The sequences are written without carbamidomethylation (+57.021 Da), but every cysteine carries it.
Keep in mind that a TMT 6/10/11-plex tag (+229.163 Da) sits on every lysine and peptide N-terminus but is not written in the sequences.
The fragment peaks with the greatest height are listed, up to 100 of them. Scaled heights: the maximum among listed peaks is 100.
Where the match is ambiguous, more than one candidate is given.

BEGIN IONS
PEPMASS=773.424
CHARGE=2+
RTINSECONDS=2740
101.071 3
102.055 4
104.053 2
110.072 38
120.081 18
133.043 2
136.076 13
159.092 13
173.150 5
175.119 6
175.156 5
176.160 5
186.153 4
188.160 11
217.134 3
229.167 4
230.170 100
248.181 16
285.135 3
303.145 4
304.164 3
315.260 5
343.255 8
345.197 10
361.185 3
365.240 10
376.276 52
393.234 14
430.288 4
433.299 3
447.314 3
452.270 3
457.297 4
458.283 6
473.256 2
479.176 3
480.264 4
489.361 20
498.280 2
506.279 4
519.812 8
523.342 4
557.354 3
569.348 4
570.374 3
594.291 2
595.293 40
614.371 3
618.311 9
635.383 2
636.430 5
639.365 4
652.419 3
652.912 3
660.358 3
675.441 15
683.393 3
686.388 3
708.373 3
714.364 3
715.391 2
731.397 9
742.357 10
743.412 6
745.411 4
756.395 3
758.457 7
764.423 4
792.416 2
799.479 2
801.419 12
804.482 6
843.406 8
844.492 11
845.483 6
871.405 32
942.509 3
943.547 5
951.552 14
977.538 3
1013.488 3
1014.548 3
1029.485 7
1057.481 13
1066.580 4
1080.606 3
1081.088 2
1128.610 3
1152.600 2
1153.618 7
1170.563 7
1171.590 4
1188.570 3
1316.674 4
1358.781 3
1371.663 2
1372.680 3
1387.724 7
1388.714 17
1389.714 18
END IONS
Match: YSDFEWLK
Reliability: secure
Molecular formula: C69[13C]8H110N12[15N]2O19 | Explained intensity: 52% | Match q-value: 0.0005 | Order not fixed by the main ion series: none
Marked peaks: 102.055: imm(E) | 120.081: imm(F) | 136.076: imm(Y) | 159.092: imm(W) | 230.170: whole tag | 365.240: a1+ | 376.276: y1+ | 393.234: b1+ | 452.270: a2+ | 479.176: internal SDFE | 480.264: b2+ | 489.361: y2+ | 595.293: b3+ | 675.441: y3+ | 714.364: a4+ | 742.357: b4+ | 764.423: precursor-H2O++ | 804.482: y4+ | 843.406: a5+ | 871.405: b5+ | 951.552: y5+ | 1029.485: a6+ | 1057.481: b6+ | 1066.580: y6+ | 1153.618: y7+ | 1170.563: b7+

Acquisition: Sample species: Homo sapiens. Conditions of this sample: run type: fraction series; material: synovial tissue; mixed groups: rheumatoid arthritis pools and osteoarthritis pools; extract: high pH reversed-phase peptide fraction. Proteolysis was carried out with trypsin. The measurements used Q Exactive as the mass spectrometer and HCD for fragmentation.